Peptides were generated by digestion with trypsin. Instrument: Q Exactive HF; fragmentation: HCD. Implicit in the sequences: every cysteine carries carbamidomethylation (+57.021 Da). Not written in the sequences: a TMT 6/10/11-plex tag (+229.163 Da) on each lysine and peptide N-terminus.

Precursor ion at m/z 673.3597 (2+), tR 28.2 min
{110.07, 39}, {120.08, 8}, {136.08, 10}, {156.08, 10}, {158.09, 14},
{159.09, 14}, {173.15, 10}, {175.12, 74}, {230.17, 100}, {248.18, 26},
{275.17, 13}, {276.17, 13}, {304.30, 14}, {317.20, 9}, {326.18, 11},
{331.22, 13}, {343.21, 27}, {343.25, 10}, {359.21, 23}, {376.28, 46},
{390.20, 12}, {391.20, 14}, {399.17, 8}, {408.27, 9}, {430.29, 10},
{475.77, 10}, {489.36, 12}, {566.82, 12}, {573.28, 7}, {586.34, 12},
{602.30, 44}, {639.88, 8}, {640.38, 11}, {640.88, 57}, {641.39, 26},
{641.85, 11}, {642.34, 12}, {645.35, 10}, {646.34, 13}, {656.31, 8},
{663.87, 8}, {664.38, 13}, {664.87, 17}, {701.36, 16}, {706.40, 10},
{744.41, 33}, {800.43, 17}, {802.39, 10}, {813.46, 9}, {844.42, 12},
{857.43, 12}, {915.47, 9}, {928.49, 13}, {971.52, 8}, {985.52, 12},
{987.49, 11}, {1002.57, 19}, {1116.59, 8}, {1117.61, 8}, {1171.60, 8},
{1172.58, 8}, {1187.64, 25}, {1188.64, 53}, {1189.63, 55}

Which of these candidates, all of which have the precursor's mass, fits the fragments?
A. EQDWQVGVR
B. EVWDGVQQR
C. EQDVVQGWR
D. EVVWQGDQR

C

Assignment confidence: 0.99
Interpreted peaks: y(1)-NH3 158.09, imm(W) 159.09, y(1) 175.12, whole tag 230.17, a(1) 331.22, b(1) 359.21, b(3) 602.30, y(5) 645.35, b(4) 701.36, y(6) 744.41, b(5) 800.43, b(6) 928.49, b(7) 985.52, y(8) 987.49, b(8) 1171.60